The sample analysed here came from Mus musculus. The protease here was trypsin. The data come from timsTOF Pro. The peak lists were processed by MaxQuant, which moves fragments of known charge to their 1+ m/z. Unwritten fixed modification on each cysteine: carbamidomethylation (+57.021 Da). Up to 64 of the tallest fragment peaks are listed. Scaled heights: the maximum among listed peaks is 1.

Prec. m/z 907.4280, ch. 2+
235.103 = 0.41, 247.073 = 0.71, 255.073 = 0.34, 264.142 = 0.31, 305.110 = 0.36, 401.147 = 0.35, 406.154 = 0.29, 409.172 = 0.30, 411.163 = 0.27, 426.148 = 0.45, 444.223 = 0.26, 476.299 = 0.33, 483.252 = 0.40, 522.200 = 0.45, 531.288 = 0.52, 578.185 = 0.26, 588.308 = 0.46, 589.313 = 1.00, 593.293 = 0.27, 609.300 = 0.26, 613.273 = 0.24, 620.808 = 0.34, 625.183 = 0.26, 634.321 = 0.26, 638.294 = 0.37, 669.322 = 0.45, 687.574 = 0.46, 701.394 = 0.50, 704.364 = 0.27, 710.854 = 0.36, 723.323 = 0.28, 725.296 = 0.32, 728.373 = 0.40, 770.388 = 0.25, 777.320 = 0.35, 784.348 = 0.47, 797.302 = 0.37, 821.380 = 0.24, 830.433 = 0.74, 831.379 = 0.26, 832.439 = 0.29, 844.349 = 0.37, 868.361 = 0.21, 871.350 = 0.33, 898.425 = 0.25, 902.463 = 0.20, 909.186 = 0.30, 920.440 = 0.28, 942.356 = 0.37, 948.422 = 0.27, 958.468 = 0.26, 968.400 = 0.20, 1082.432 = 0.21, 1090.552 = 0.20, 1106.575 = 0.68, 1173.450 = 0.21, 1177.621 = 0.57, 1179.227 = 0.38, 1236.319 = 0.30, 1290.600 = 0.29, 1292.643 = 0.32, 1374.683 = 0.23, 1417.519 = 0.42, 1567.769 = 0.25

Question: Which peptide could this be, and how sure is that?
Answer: MDFQN[Deamidated]AYIELGGLGER, probability 98%

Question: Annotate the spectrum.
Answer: y11^2+ 589.313, y8 830.433, b2 247.073, y10 1106.575, y11 1177.621, y5 531.288, y7 701.394, y6 588.308, b4 522.200, y13^2+ 710.854, y12 1292.643, y14 1567.769, p-18^2+ 898.425

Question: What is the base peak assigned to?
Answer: That peak, m/z 589.313, is y11^2+: the last 11 residues (AYIELGGLGER), charge 2+.

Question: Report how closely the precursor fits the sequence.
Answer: Calculation gives m/z 907.4249, hence an error of +3.4 ppm.